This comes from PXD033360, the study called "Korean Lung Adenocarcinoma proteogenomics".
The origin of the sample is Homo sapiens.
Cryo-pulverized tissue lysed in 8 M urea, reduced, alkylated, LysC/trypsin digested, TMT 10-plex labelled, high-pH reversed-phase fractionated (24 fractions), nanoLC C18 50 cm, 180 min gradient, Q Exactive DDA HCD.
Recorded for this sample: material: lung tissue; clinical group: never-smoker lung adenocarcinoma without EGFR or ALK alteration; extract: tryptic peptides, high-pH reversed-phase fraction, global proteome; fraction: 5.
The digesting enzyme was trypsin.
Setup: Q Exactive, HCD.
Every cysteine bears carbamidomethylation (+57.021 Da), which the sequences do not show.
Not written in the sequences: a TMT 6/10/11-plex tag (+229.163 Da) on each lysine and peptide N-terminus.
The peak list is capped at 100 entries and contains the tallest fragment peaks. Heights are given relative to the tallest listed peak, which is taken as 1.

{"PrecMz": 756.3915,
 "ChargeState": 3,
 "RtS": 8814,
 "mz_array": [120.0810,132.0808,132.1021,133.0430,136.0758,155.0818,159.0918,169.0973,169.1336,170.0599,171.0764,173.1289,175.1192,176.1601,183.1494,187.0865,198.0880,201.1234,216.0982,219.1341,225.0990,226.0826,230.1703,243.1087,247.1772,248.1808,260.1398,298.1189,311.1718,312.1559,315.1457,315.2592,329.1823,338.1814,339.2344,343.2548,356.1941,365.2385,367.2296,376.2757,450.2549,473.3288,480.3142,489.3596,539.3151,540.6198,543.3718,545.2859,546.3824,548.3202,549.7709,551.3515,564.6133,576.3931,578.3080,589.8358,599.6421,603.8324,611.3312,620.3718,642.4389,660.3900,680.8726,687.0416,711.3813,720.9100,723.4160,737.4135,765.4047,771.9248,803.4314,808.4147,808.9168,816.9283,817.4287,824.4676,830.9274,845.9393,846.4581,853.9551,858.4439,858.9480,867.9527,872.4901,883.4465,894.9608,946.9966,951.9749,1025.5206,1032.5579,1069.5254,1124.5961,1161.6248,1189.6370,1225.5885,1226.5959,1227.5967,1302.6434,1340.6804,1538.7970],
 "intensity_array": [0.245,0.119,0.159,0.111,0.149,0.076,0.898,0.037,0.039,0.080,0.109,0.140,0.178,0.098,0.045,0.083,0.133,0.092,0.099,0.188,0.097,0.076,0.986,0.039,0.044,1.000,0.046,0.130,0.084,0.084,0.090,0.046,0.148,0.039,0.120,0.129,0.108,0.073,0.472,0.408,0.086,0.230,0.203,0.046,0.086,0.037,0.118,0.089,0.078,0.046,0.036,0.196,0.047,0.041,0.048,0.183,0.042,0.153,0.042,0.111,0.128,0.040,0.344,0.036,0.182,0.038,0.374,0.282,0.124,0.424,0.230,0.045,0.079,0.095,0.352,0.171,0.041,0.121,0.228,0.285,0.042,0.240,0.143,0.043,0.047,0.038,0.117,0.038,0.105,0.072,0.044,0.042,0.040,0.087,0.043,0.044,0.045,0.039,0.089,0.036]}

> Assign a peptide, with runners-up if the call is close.
HLACLPREPGLCTWQSL 99%

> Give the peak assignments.
cleaved tag 230.1703 | Imm-W 159.0918 | b1 367.2296 | b12^2 817.4287 | b10^2 680.8726 | b11^2 737.4135 | b13-H2O^2 858.9480 | b2 480.3142 | b3 551.3515 | y2 219.1341 | b4 711.3813 | b5 824.4676 | y1 132.1021 | b8^2 603.8324 | y3-H2O 329.1823 | b13^2 867.9527 | a1 339.2344 | Imm-C(cam) 133.0430 | b4^2 356.1941 | y2-H2O 201.1234 | b8-NH3 1189.6370 | b7^2 539.3151 | b12-NH3^2 808.9168

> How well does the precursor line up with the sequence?
The error is -1.2 ppm relative to the theoretical m/z of 756.3924.

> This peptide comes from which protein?
Metalloproteinase inhibitor 1 (TIMP1, P01033), residues 186 to 202.

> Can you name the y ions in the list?
y1 and y2.